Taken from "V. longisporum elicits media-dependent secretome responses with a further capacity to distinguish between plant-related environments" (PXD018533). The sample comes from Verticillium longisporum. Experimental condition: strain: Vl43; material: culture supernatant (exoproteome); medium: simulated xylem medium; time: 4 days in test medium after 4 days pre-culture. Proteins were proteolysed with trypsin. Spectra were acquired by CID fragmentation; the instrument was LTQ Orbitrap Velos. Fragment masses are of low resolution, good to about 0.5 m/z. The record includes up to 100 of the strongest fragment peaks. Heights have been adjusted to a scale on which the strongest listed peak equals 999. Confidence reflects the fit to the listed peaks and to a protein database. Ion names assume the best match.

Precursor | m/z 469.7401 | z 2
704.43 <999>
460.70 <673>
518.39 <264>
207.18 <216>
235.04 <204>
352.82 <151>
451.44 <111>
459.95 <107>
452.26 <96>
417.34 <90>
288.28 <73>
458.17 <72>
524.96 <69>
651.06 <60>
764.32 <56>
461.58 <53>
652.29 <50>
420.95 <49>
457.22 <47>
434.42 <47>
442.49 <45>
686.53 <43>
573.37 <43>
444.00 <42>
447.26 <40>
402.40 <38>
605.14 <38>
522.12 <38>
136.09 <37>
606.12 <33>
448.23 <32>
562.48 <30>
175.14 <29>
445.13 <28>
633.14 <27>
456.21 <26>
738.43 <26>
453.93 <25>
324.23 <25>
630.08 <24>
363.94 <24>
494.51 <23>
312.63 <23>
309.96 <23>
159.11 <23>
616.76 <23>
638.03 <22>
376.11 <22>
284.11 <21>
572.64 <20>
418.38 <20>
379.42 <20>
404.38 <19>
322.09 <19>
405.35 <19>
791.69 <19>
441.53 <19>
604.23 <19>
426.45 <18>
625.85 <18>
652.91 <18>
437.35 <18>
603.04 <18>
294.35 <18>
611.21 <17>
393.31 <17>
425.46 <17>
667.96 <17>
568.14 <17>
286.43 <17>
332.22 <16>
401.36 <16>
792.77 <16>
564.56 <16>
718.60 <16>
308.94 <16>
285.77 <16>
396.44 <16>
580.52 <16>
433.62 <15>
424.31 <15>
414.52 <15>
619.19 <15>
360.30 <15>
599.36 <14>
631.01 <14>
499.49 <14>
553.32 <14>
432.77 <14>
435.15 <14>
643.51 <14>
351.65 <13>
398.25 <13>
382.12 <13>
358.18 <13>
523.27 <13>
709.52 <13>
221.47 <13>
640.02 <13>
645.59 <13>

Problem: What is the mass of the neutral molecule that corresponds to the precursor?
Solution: Result 937.466 Da; calc: (m/z − 1.00728) × 2.

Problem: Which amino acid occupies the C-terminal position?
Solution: Residue: arginine (R).

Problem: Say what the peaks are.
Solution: 175.14 (y(1) +R) | 288.28 (y(2) +I) | 417.34 (y(3) +E) | 518.39 (y(4) +T) | 704.43 (y(5) +W) | 352.82 (y(5)²⁺) | 235.04 (b(2) +AY) | 522.12 (b(4) +WT) | 764.32 (b(6) +EI) | 207.18 (a(2)) | 460.70 (prec-H2O²⁺) | 136.09 (imm. Y) | 159.11 (imm. W) | 418.38 (y(3) M+1) | 523.27 (b(4) M+1)

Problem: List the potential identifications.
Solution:
1. AYWTEIR - firm

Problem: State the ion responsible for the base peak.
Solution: The peak at m/z 704.43 is the ion y(5), which here means the last 5 residues (WTEIR), charge 1+.

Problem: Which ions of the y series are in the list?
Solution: y1, y2, y3, y4 and y5.

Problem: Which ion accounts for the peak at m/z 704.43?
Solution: The peak at m/z 704.43 comes from y(5), that is, the last 5 residues (WTEIR), charge 1+.

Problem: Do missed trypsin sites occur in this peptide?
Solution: No, none.